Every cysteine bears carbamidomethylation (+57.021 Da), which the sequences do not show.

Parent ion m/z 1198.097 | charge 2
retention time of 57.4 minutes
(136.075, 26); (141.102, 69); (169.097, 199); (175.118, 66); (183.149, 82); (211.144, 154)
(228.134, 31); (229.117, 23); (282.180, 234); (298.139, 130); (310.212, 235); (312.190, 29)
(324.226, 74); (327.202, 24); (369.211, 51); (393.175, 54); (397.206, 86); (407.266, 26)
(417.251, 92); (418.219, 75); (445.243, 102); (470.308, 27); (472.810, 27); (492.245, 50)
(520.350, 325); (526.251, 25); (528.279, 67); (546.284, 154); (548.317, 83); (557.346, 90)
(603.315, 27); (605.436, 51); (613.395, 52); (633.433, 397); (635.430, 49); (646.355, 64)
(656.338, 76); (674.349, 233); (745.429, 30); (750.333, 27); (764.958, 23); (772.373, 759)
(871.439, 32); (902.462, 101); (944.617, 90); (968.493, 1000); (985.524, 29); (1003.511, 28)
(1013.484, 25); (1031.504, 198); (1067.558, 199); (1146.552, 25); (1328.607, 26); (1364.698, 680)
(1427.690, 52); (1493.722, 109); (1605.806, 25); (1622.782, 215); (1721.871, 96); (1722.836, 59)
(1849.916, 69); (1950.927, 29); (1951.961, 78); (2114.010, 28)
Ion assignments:
- 136.075: Y immonium
- 141.102: a2
- 169.097: b2
- 175.118: y1
- 228.134: int. GAV
- 229.117: int. VE
- 282.180: b3
- 298.139: int. EPA
- 393.175: int. YTGA
- 397.206: int. PAEV
- 417.251: a4
- 418.219: y3
- 445.243: b4
- 528.279: b5-H2O
- 546.284: b5
- 603.315: b6
- 646.355: a7
- 656.338: b7-H2O
- 674.349: b7
- 772.373: y6
- 871.439: y7
- 902.462: b9
- 968.493: y8
- 1003.511: a10
- 1013.484: b10-H2O
- 1031.504: b10
- 1067.558: y9
- 1364.698: y12
- 1427.690: b14
- 1493.722: y13
- 1605.806: b16-H2O
- 1622.782: y14
- 1849.916: b18
- 1950.927: y18
- 2114.010: y19
Best candidate: PAIYTGAVEEPAEVPVPEQGWR
Posterior probability: 99%
Modifications: none
Monoisotopic mass: 2394.1856 Da
From protein: Malonate--CoA ligase ACSF3, mitochondrial (ACSF3, Q4G176)
Protein positions: 172-193
Precursor neutral mass: 2394.179 Da
Order not shown by the fragments: P1-A2, P11-E13, P17-E18, G20-W21

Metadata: Organism: Homo sapiens. The experiment used HCD for fragmentation.